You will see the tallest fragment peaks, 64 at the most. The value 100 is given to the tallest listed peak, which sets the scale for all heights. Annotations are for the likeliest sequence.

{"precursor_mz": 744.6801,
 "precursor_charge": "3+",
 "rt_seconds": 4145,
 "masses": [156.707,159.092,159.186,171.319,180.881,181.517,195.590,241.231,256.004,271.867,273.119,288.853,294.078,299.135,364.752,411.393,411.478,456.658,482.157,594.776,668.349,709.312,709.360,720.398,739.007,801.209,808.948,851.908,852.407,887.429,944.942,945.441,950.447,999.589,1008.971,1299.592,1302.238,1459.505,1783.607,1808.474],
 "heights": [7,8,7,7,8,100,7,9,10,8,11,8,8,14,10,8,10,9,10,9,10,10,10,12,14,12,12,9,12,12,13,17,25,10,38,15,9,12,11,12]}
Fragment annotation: W immonium 159.092, b3 273.119, y6 720.398, p-NH3+++ 739.007, y13++ 851.908, y13++ 13C 852.407, y14++ 887.429, y15++ 944.942, y15++ 13C 945.441, y8 950.447, y17++ 1008.971, y10 1299.592
Best candidate: TNGADAFQKYWDDTDLMLK
Probability correct: 90%
Modified residues: none; Calculated mass: 2231.0205 Da; Error: -0.9 ppm; Matched intensity: 34%; Cleavages seen: 8 of 18; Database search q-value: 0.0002; Protein match: Uncharacterized protein (CHLRE_16g674300v5, A8J3J0); Species: Chlamydomonas reinhardtii; Stretches of unproven order: T1-N2, F7-K9, Y10-W11, T14-K19

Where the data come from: The sample was prepared from Chlamydomonas reinhardtii. Sample details: strain: CC-4422 (dhc1b-3, mt+); genotype: dhc1b-3 temperature-sensitive dynein-2 heavy chain mutant; material: cilia; treatment: 34 °C for 10 hours, in situ DSSO cross-linking; medium: Tris-acetate-phosphate (TAP); extract: DSSO cross-linked peptides, size exclusion chromatography fraction; fraction: SEC C4. The protease used was trypsin. Instrument for these spectra: Orbitrap Eclipse.